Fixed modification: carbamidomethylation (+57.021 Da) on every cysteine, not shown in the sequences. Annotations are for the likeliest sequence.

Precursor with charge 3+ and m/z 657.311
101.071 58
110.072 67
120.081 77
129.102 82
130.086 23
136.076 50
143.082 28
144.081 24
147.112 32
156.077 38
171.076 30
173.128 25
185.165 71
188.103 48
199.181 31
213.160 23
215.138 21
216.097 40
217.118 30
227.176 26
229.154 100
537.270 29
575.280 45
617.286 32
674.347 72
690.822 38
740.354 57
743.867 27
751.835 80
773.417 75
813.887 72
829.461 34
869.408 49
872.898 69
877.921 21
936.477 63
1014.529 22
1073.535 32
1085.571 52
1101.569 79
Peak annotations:
* 120.081 = immonium F
* 773.417 = y7
* 813.887 = y13^2
* 674.347 = y6
* 110.072 = immonium H
* 936.477 = y8
* 101.071 = immonium Q
* 740.354 = y12^2
* 136.076 = immonium Y
* 869.408 = y14-NH3^2
* 188.103 = a2
* 575.280 = y5
* 216.097 = b2
* 690.822 = y11^2
* 1073.535 = y9
* 617.286 = y10^2
* 217.118 = y2
* 537.270 = y9^2
* 877.921 = y14^2
First choice: NTQFVFCHYVVSRDPT [99%]
Modifications: only the fixed ones
Chemical formula: C88H128N24O26S
Share of listed intensity explained: 51%
Backbone bonds with an ion: 11 of 15
Protein: Sterol 26-hydroxylase, mitochondrial (CYP27A1, Q02318)
Residues: 421-436
Order not fixed by the main ion series: N1-T2, S12-D14, P15-T16

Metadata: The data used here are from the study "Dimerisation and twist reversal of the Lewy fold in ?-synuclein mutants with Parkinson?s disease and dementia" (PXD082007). Sample organism: Homo sapiens. Experimental condition: material: brain; extract: sarkosyl-insoluble fraction; method: label-free LC-MS/MS, Q Exactive Plus. Digestion enzyme: trypsin. Fragmentation: HCD.